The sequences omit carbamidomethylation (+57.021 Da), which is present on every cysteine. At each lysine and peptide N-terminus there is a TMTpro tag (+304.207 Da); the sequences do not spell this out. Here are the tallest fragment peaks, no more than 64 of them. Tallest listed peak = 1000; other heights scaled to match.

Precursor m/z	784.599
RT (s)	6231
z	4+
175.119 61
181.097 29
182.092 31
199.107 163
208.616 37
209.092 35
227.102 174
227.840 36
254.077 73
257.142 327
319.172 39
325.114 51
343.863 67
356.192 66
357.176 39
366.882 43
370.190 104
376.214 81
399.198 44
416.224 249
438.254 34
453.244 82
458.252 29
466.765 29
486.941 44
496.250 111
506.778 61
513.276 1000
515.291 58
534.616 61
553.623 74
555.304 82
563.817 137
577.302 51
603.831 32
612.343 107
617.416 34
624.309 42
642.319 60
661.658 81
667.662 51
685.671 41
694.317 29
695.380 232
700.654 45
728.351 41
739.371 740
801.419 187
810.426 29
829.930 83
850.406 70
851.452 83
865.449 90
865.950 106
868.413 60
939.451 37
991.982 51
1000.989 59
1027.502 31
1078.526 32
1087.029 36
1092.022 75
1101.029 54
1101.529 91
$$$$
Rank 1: RREEGPPPPS[Phospho]PDGASS[Phospho]DAEPEPPSGR
Probability: 55%
Could also be: RREEGPPPPS[Phospho]PDGAS[Phospho]SDAEPEPPSGR (45%)
Same sequence; the site is what is uncertain.
Source protein: Structural maintenance of chromosomes protein 4 (SMC4, Q9NTJ3)
Organism: Homo sapiens
Observed mass: 3134.367 Da
Peaks accounted for (best match):
ion	m/z
y(1)	175.119
y(3)	319.172
y(4)	416.224
y(4)^2	208.616
y(5)	513.276
y(5)^2	257.142
y(6)	642.319
y(7)	739.371
y(7)^2	370.190
y(8)	868.413
y(9)	939.451
b(2)	617.416
b(4)^2	438.254
b(5)^2	466.765
b(6)^2	515.291
b(6)^3	343.863
b(7)^2	563.817
b(7)^3	376.214
b(8)^2	612.343
b(12)^2	850.406
y(4)-NH3	399.198
y(5)-NH3	496.250
y(6)-H2O	624.309
b(5)-NH3^2	458.252
b(6)-NH3^2	506.778
b(7)-NH3^2	555.304
b(8)-NH3^2	603.831
b(10)-H3PO4^2	695.380
b(12)-H3PO4^2	801.419
b(13)-H3PO4^2	829.930
b(14)-H3PO4^2	865.449
int. EP-CO	199.107
int. EP-H2O	209.092
int. EP	227.102
b(14)-H3PO4^2+i	865.950

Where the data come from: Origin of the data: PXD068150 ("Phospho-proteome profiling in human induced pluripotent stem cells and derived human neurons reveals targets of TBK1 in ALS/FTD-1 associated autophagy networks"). Sample: Homo sapiens. The sample: method: TMTpro 18-plex, Orbitrap HCD MS2. enzyme=trypsin. Ion dissociation was performed by HCD.